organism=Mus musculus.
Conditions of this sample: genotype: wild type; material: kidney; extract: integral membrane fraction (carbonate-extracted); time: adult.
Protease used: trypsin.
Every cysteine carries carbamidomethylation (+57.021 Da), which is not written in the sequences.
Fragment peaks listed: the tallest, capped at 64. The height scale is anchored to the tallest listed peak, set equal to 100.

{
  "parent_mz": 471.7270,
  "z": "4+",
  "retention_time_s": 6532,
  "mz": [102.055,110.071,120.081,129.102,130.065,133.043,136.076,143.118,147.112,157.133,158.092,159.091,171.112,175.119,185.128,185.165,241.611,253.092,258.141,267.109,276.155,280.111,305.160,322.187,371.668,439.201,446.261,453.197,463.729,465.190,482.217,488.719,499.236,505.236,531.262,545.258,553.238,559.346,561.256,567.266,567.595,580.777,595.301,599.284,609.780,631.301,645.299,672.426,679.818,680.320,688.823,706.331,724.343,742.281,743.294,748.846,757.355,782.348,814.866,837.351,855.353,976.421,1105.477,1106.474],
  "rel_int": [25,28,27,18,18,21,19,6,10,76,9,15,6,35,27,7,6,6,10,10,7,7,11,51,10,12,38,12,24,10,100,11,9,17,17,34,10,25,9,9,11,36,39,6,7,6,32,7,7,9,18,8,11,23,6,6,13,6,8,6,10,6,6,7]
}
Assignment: ALADHFRDYAELCFR
ID confidence: 0.99
PTMs: only the fixed ones
Mass error: +0.2 ppm
Matched intensity: 65%
Bond coverage: 11 of 14
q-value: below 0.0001
Protein match: Klotho (Kl, O35082)
Observed mass: 1882.879 Da
Identified fragments: 102.055 -> imm. E, 110.071 -> imm. H, 120.081 -> imm. F, 133.043 -> imm. C(cam), 136.076 -> imm. Y, 157.133 -> a2, 158.092 -> y1-NH3, 175.119 -> y1, 185.128 -> b2, 241.611 -> y3++, 253.092 -> int(DH), 305.160 -> y2-NH3, 322.187 -> y2, 463.729 -> b8++, 465.190 -> y3-NH3, 482.217 -> y3, 505.236 -> y11+++, 545.258 -> b9++, 580.777 -> b10++, 595.301 -> y4, 645.299 -> b11++, 679.818 -> y10-H2O++, 680.320 -> y10-H2O++ isotope, 688.823 -> y10++, 706.331 -> y5-H2O, 724.343 -> y5, 748.846 -> y11-NH3++, 757.355 -> y11++, 814.866 -> y12++